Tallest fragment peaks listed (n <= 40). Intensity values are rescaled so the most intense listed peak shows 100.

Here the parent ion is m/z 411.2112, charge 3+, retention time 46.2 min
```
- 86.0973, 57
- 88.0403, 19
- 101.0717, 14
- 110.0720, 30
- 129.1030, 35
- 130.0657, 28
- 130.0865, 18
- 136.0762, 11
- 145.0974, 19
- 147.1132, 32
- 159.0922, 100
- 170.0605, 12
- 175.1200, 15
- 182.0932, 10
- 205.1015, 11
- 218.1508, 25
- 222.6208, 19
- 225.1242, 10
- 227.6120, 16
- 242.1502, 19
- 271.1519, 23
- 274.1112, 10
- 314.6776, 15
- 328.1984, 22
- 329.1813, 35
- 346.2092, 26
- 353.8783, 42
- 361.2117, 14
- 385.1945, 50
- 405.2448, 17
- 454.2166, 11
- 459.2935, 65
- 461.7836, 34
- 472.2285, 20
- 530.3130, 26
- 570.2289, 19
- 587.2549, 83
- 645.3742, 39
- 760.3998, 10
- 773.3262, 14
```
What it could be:
* RNNSDWLQAK (confidence 99%)
Mods: none
Chemical formula: C52H82N18O17
Precursor error: +1.0 ppm
Source protein: NAD-capped RNA hydrolase NUDT12 (Nudt12, Q9DCN1)
Residues: 133-142
Observed mass: 1230.612 Da
Order taken from the database: R1-N2
Ion assignments: immonium W 159.09, b_5 587.25, y_4 459.29, immonium L/I 86.10, b_3 385.19, y_5 645.37, y_3-NH3 329.18, y_1-H2O 129.10, y_1 147.11, y_3 346.21, y_2 218.15, b_2 271.15, y_3-H2O 328.20, b_4 472.23, b_5-NH3 570.23, internal LQ 242.15, immonium D 88.04, y_1-NH3 130.09, b_4-H2O 2+ 227.61, y_5-NH3 2+ 314.68, immonium Q 101.07, b_4-H2O 454.22, y_6 760.40

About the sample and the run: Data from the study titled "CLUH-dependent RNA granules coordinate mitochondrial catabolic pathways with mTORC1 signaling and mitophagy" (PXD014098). The sample was prepared from Mus musculus. Experimental condition: material: primary hepatocytes; genotype: liver-specific Cluh knockout. Enzyme used for proteolysis: trypsin. Setup: Q Exactive, HCD.